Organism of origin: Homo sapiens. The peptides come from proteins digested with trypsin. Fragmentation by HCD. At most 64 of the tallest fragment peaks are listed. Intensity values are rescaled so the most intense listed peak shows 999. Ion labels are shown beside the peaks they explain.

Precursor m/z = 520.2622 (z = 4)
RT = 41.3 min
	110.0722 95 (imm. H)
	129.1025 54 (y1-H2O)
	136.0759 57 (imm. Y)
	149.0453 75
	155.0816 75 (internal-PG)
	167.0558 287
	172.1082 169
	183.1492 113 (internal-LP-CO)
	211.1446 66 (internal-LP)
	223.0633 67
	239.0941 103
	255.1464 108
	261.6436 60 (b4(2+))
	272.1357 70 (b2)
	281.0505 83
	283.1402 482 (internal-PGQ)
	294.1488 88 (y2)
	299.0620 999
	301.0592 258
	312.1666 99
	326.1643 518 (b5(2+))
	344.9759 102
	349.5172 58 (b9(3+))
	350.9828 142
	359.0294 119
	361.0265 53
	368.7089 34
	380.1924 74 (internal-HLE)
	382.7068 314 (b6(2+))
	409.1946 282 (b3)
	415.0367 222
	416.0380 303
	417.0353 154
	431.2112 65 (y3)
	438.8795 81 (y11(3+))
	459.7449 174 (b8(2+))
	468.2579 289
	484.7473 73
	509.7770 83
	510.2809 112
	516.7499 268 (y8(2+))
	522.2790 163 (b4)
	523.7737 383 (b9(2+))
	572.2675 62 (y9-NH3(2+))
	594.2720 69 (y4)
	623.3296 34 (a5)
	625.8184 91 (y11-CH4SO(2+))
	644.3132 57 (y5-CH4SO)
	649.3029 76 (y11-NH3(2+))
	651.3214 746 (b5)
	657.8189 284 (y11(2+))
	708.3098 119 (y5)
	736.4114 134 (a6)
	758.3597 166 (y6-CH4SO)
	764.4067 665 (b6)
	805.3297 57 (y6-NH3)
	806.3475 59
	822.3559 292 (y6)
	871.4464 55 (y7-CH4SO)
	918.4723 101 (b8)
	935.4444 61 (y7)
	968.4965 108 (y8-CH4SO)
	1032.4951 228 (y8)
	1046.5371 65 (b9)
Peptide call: DRHLELPGQPLNNYHM(ox)K
Chance of being right: 99%
Alternatives: none found
Precursor error: +1.6 ppm
Matched intensity: 64%
Backbone bonds with an ion: 13 of 16
Order not shown by the fragments: D1-R2, P7-G8, M16-K17